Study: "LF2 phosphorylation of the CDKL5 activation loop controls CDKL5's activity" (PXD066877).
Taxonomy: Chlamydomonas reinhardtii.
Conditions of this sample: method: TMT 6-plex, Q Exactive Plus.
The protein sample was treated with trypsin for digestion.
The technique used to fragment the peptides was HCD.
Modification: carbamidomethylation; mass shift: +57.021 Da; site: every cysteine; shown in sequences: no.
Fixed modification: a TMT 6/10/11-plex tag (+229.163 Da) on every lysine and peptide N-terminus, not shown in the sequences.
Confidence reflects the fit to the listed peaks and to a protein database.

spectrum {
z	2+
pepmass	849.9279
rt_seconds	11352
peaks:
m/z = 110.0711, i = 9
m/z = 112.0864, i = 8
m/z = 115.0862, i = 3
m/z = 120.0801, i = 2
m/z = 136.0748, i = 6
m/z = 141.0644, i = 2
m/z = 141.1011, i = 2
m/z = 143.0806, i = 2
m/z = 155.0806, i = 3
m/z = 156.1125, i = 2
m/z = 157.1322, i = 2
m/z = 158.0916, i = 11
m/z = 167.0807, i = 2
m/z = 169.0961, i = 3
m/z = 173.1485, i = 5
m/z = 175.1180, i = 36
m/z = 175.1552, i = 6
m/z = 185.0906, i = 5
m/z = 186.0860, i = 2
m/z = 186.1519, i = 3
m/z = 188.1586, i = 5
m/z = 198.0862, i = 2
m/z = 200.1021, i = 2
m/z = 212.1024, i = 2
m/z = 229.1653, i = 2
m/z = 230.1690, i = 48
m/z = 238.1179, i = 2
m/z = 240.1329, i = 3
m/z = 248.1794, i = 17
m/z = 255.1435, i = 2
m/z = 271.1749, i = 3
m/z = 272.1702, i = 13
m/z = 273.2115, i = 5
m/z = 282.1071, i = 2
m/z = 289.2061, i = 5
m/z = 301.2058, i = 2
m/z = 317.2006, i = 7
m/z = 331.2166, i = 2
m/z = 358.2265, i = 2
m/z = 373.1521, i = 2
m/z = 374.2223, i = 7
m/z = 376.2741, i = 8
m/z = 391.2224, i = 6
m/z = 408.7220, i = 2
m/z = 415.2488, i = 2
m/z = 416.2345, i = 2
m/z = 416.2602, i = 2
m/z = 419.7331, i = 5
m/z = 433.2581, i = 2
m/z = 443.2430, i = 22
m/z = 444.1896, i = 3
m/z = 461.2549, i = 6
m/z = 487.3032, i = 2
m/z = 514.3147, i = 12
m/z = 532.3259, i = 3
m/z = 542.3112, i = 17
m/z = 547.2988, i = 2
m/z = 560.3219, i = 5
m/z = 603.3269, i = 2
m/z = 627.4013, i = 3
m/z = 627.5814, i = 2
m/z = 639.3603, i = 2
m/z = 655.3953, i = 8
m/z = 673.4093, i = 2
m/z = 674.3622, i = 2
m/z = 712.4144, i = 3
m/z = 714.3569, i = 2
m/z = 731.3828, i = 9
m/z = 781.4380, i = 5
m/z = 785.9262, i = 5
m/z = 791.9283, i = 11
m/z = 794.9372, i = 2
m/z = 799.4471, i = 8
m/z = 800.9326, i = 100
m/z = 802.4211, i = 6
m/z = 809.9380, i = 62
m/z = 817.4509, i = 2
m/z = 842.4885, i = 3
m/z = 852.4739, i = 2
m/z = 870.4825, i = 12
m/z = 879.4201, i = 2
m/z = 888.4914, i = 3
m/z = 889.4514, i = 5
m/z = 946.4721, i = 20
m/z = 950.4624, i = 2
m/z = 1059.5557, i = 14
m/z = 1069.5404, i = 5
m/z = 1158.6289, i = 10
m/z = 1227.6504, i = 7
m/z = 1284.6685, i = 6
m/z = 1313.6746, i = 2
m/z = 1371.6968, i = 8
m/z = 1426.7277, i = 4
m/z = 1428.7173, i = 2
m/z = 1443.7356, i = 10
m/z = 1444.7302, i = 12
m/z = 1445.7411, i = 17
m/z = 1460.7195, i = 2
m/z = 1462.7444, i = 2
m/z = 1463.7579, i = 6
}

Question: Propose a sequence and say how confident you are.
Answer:
  SGS(ph)VLGSAPSMGALR | 99%

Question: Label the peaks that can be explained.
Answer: 800.9326 prec-H3PO4^2+, 230.1690 cleaved tag, 175.1180 y1, 443.2430 b3-H3PO4, 946.4721 y10, 542.3112 b4-H3PO4, 1059.5557 y11, 870.4825 b8-H3PO4, 158.0916 y1-NH3, 1158.6289 y12, 731.3828 y7, 112.0864 R-NH3 immonium, 655.3953 b5-H3PO4, 799.4471 b7-H3PO4, 374.2223 b2, 317.2006 b1, 1227.6504 y13-H3PO4, 1284.6685 y14-H3PO4, 802.4211 y8, 889.4514 y9, 185.0906 internal-PS, 289.2061 a1, 169.0961 internal-AP, 271.1749 y2-NH3, 444.1896 internal-PSMGA, 712.4144 b6-H3PO4, 1313.6746 b13-H3PO4, 714.3569 y7-NH3, 547.2988 y5, 167.0807 internal-PS-H2O, 416.2602 y4, 373.1521 internal-PSMG, 879.4201 b7-H2O, 141.1011 internal-AP-CO